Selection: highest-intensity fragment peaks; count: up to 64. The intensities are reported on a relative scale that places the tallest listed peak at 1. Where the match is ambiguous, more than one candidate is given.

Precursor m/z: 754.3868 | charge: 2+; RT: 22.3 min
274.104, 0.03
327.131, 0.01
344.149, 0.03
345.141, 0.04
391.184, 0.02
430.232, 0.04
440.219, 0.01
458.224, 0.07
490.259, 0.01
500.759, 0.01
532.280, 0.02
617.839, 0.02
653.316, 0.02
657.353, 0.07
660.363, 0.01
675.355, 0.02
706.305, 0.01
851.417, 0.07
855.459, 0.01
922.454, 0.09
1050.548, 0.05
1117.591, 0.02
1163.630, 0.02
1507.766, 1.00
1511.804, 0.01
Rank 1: SADALKAPTYVEDK
Conf.: 0.99
Mods: none; Intensity explained: 96%; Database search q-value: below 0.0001; Precursor neutral mass: 1506.759 Da; Order not shown by the fragments: S1-A2, P8-T9, Y10-V11, E12-K14
Fragment ions: 274.104 b3, 327.131 b4-H2O, 344.149 internal VED, 345.141 b4, 391.184 y3, 430.232 a5, 440.219 b5-H2O, 458.224 b5, 500.759 b10-H2O++, 617.839 y11++, 653.316 y5, 657.353 b7, 675.355 y12++, 851.417 y7, 855.459 b9, 922.454 y8, 1050.548 y9, 1117.591 b11, 1163.630 y10, 1507.766 parent

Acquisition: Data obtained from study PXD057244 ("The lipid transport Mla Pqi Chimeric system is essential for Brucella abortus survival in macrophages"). Organism(s): Brucella abortus. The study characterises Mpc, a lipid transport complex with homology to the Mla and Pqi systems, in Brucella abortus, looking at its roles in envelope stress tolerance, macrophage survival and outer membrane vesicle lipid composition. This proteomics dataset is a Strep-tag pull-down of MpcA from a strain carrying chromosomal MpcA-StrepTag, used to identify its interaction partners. Experimental condition: material: cell lysate; extract: Strep-tag affinity pull-down of MpcA (MagStrep XT beads). The peptides come from proteins digested with trypsin. Mass spectrometer: timsTOF Pro.